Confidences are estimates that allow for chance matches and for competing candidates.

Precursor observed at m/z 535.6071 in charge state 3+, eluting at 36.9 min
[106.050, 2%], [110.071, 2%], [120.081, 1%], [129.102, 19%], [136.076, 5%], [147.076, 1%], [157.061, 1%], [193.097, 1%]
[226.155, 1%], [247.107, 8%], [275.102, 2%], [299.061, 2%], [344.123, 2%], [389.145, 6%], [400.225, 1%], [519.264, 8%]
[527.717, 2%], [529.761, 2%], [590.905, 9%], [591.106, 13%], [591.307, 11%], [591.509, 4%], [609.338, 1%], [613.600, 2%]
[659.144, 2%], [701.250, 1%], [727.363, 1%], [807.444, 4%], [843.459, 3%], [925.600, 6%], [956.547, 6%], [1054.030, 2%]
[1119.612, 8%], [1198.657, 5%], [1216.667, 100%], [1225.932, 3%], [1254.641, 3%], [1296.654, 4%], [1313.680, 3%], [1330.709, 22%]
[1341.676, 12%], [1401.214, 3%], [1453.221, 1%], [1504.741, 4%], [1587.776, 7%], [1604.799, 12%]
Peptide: [-17.0265]-QYNPYLEREKGPK
Estimated confidence: very likely, 90%
Alternatives: n/a
PTMs: cyclisation to pyroglutamate on the N-terminus
Calculated mass: 1603.7995 Da
Bond coverage: 5 of 12
Neutral mass: 1603.799 Da
Order not fixed by the main ion series: Q1-Y2, E7-K13
Identified fragments: y7 (843.459), y8 (956.547), y9 (1119.612), y10 (1216.667), y11 (1330.709), b2 (275.102), b3 (389.145), y1-H2O (129.102), y2-H2O (226.155), y10-H2O (1198.657), y11-NH3 (1313.680), a2 (247.107), precursor (1604.799), Imm-Y (136.076)

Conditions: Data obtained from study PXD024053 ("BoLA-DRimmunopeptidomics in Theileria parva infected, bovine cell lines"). Sample: Bos taurus. Immunopeptidomics of Theileria parva-infected bovine lymphocyte cell lines with defined BoLA genotypes, to identify parasite peptides presented by BoLA-I and BoLA-DR as candidate T-cell antigens. These runs hold BoLA-DR (ILA-21) eluted peptides from individual cell lines, split into pooled odd and even HPLC fractions. Which protease was used? None; the peptides were measured undigested.